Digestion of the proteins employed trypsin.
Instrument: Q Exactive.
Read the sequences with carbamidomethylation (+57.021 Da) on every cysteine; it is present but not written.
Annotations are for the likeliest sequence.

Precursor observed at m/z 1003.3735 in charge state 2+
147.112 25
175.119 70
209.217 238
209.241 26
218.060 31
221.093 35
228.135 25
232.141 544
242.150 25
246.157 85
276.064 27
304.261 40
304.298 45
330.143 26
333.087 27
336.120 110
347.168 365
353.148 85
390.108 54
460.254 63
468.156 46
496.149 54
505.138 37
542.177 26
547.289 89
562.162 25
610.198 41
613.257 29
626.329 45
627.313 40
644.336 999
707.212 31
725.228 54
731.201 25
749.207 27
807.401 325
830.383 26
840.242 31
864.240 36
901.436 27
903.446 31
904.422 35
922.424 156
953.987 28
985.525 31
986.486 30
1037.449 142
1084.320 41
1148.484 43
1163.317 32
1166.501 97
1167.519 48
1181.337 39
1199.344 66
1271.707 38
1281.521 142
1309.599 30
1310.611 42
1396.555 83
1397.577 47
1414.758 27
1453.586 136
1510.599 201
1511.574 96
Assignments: [(175.119, "y1"), (221.093, "b2"), (232.141, "y2"), (333.087, "GDC internal"), (336.120, "b3"), (390.108, "GDCG internal"), (468.156, "a4"), (496.149, "b4"), (610.198, "b6"), (626.329, "y6-NH3"), (707.212, "b7-H2O"), (725.228, "b7"), (840.242, "b8"), (903.446, "y8-H2O"), (904.422, "y8-NH3"), (1084.320, "b10"), (1148.484, "y10-NH3"), (1181.337, "b11-H2O"), (1199.344, "b11")]
Best hit: YGDCGGDDEDDYPSLNGR as its M+1 isotope (85%)
Modifications: only the fixed ones